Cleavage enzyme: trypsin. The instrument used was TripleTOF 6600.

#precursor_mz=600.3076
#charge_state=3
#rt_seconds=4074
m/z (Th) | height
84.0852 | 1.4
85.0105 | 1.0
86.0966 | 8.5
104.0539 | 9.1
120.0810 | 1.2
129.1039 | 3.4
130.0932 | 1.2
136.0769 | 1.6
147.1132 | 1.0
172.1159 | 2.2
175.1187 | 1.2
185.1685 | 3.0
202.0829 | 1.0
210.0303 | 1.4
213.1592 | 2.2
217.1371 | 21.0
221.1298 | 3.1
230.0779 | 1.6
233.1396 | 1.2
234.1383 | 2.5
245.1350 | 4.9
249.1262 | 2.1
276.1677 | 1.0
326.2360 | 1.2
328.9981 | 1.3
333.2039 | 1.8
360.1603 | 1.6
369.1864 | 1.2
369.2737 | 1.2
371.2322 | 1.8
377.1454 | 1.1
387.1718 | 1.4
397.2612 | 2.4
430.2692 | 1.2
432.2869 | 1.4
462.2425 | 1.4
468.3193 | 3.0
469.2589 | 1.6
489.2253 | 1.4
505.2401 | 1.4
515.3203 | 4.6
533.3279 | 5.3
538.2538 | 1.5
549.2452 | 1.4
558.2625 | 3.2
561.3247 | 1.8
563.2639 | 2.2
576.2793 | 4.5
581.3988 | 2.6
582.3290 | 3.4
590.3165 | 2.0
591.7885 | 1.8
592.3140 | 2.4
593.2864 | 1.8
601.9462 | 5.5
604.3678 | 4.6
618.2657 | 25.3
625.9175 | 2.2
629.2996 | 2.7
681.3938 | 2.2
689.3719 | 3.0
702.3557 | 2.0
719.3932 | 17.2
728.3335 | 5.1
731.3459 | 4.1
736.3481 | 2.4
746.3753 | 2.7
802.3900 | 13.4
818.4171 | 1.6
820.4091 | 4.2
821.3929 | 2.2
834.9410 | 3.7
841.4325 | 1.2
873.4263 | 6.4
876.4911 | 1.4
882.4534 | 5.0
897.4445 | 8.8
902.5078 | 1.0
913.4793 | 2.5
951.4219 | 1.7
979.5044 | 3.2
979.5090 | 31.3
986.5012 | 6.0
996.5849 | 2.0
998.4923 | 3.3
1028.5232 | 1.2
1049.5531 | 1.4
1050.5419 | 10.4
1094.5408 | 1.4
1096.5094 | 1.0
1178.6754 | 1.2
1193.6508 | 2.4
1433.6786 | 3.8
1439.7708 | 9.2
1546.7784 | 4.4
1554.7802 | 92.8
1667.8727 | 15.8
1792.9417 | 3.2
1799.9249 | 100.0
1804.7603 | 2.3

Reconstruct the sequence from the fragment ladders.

With a charge of 3+, the precursor at m/z 600.3076 amounts to 1797.901 Da as a neutral molecule.

With water plus a proton (19.018) as the starting point, the y ladder from the C-terminus reads:
y1 147.1132: +128.0954 = K
y? 432.2869: +285.1737 = an unassigned stretch
y? 533.3279: +101.0410 = T
y? 604.3678: +71.0399 = A
y? 719.3932: +115.0254 = D
y? 882.4534: +163.0602 = Y
y? 979.5090: +97.0556 = P
y? 1050.5419: +71.0329 = A
y? 1554.7802: +504.2383 = an unassigned stretch
y? 1667.8727: +113.0925 = L/I
Between the last y ion and the whole peptide (MH+): 131.04 = M

The b ladder begins at 1.007 (a proton) and is read from the N-terminus:
b2 245.1350: +244.1277 = maybe F + P, or L/I + M; order not shown
b3 360.1603: +115.0253 = D
b? 820.4091: +460.2488 = an unassigned stretch

Between the cleavages of b 360.1603 and y 1050.5419, by the precursor mass: 389.21 = an unassigned stretch

From these steps alone: MLD<gap 389.21>APYDAT<gap 285.1737>K. Leu and Ile weigh the same, so both are written L.

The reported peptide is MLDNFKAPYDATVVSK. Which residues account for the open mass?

The gap of 389.21 is NFK, calculated 389.206.
The gap of 285.1737 is VVS, calculated 285.169.
Peptide mass: 1797.897 Da (calculated).

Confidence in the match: 99%
Peaks accounted for: 147.1132 (y1); 432.2869 (y4); 533.3279 (y5); 604.3678 (y6); 719.3932 (y7); 882.4534 (y8); 979.5090 (y9); 1050.5419 (y10); 1439.7708 (y13); 1554.7802 (y14); 1667.8727 (y15); 245.1350 (b2); 360.1603 (b3); 820.4091 (b7); 129.1039 (y1-H2O); 515.3203 (y5-H2O); 702.3557 (y7-NH3); 731.3459 (b6-H2O); 802.3900 (b7-H2O); 217.1371 (a2); 202.0829 (int DN-CO); 230.0779 (int DN); 371.2322 (int ATVV); 377.1454 (int DNF); 505.2401 (int DNFK); 86.0966 (imm. L/I); 104.0539 (imm. M); 120.0810 (imm. F); 136.0769 (imm. Y)